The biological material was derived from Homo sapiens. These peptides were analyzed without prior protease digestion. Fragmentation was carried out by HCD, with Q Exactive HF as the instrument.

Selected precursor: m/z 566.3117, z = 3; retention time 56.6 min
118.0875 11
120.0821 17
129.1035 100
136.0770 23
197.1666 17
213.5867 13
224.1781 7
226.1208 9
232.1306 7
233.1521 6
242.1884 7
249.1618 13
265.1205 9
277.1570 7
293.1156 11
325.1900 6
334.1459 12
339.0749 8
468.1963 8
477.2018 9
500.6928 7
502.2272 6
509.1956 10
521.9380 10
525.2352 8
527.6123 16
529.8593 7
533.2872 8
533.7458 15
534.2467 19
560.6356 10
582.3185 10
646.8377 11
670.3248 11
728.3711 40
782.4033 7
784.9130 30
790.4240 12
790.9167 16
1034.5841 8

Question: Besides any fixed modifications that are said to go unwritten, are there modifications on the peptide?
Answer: No modifications to list.

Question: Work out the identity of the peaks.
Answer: y12++ = 728.37; y13++ = 784.91; Y immonium = 136.08; F immonium = 120.08; b13++ M+1 = 790.92; b13++ = 790.42; y1 = 118.09; y11++ = 646.84; y10++ = 582.32; prec-NH3+++ = 560.64; y9 = 1034.58; b2 = 242.19; y2 = 232.13; b2-H2O = 224.18

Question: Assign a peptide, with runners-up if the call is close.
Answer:
1) KLYEEGSNKRLFNV (high)